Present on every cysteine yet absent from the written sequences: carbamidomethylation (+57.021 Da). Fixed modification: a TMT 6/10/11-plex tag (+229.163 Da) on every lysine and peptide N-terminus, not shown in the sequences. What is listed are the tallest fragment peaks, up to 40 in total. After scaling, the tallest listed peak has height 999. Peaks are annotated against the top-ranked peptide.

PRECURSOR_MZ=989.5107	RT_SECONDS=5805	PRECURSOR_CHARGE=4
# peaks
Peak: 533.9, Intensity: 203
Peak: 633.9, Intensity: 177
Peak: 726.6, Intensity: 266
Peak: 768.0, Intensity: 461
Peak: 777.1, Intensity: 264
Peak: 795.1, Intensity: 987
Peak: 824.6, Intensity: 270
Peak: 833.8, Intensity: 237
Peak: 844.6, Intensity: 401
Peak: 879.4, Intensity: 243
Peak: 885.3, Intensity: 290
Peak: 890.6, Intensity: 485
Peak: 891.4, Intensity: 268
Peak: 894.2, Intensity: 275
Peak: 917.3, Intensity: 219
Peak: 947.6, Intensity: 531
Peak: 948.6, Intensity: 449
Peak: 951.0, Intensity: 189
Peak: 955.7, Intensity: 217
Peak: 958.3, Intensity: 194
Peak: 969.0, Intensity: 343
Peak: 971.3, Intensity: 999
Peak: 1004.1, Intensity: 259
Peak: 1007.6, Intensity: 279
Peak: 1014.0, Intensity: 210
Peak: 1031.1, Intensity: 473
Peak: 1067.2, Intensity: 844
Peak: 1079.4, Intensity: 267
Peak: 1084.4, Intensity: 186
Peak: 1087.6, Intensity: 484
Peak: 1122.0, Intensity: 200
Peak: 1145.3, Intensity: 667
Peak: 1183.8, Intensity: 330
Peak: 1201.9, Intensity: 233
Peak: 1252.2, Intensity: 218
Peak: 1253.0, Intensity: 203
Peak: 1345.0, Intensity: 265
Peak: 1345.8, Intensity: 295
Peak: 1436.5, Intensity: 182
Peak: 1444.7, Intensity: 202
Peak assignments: {"795.1": "y12^2+", "844.6": "y13^2+", "894.2": "y14^2+", "1031.1": "y16^2+", "1087.6": "y17^2+", "1145.3": "y18^2+", "1201.9": "y19^2+", "1345.0": "y22^2+", "1444.7": "y24^2+", "533.9": "b8^2+", "633.9": "b10^2+", "726.6": "b12^2+", "777.1": "b13^2+", "833.8": "b14^2+", "947.6": "b16^2+", "1084.4": "b18^2+", "1183.8": "b20^2+"}
Ranked matches:
1. IEPSSSHVAEGQTLDLNCVVPGQAHAQVTWHK via the M+1 peak (85%)
PTMs: only the fixed ones; Chemical formula: C167[13C]8H275N47[15N]2O53S; Calculated monoisotopic mass: 3953.0260 Da; Intensity explained: 45%; Backbone bonds with an ion: 10 of 31; From protein: Basement membrane-specific heparan sulfate proteoglycan core protein (HSPG2, P98160); Position in protein: 2156-2187; Species: Homo sapiens

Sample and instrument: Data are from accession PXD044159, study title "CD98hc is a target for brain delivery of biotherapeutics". The biological source of the sample is Homo sapiens. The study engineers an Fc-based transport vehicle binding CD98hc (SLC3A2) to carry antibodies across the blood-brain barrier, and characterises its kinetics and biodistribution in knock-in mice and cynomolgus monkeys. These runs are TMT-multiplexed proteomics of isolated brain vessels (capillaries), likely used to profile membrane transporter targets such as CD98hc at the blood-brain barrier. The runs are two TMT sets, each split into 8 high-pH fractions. Proteolysis: trypsin. Run on Orbitrap Fusion, fragmented with CID. Fragment tolerance: 0.5 m/z.